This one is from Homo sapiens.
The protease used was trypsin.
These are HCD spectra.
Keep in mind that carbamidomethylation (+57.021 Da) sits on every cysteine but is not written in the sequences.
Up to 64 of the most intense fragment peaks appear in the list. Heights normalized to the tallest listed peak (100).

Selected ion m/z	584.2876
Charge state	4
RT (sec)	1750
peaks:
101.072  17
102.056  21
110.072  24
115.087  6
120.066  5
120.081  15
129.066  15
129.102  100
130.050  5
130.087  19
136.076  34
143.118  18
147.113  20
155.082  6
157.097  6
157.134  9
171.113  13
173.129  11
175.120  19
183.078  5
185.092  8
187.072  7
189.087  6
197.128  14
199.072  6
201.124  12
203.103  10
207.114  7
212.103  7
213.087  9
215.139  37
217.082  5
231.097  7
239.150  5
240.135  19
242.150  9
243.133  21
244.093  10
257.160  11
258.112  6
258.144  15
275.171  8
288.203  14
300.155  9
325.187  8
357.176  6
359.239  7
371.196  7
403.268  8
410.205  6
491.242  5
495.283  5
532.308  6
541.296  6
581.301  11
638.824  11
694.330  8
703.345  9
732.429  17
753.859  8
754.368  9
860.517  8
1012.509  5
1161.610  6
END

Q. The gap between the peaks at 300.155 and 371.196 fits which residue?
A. The gap equals 71.041 and corresponds to alanine (A), which has a residue mass of 71.037.

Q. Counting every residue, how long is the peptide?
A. 22 residues.

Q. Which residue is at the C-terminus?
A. K = lysine.

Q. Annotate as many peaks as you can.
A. y1-H2O 129.102, a2 215.139, b2 243.133, imm. E 102.056, y1 147.113, y1-NH3 130.087, imm. Q 101.072, y6 732.429, y2-NH3 258.144, y10 2+ 581.301, y11 2+ 638.824, y2-H2O 257.160, internal GAD 244.093, internal GAL 242.150, b3 300.155, y12 2+ 703.345, y2 275.171, y3 403.268, y13 2+ 753.859, y12-H2O 2+ 694.330, y7 860.517, b4 371.196, internal LGAD 357.176, y10 1161.610, y4 532.308, b6 541.296, y8 2+ 495.283

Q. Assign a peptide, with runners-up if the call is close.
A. LEGALGADTTEDGDEKSLEKQK
Match confidence: 0.99

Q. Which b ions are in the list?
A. b2, b3, b4 and b6.